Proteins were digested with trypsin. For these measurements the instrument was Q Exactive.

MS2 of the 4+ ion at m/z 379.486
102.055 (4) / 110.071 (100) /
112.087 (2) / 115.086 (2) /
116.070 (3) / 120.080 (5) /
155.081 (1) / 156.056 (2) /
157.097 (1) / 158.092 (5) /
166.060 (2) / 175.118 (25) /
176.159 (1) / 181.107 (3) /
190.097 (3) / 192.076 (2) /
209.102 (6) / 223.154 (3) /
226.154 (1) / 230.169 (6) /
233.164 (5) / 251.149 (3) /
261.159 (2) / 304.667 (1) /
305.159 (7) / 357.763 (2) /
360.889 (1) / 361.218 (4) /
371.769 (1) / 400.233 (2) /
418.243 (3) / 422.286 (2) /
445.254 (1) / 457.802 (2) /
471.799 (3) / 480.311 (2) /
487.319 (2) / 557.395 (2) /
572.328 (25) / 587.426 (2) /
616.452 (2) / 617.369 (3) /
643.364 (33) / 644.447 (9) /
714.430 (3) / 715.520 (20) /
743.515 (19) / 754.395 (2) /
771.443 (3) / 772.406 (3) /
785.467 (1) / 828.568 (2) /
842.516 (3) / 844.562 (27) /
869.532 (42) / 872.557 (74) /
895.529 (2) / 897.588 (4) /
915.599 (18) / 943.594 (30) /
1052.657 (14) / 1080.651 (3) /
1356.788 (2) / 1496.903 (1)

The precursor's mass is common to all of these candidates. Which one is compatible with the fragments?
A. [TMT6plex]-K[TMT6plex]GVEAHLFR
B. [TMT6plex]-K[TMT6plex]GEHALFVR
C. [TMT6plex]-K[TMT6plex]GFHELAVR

Select A ([TMT6plex]-K[TMT6plex]GVEAHLFR). The matched b and y ions number 11 for A, 3 for B and 3 for C.

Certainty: 0.99
Peaks accounted for: 175.118 y1, 572.328 y4, 643.364 y5, 772.406 y6, 587.426 b1, 644.447 b2, 743.515 b3, 872.557 b4, 943.594 b5, 1080.651 b6, 360.889 b6+++, 158.092 y1-NH3, 305.159 y2-NH3, 418.243 y3-NH3, 754.395 y6-H2O, 616.452 a2, 715.520 a3, 844.562 a4, 915.599 a5, 1052.657 a6, 157.097 internal GV, 181.107 internal AH-CO, 209.102 internal AH, 223.154 internal HL-CO, 233.164 internal LF-CO, 251.149 internal HL, 261.159 internal LF, 102.055 immonium E, 110.071 immonium H, 112.087 immonium R-NH3, 120.080 immonium F, 230.169 cleaved tag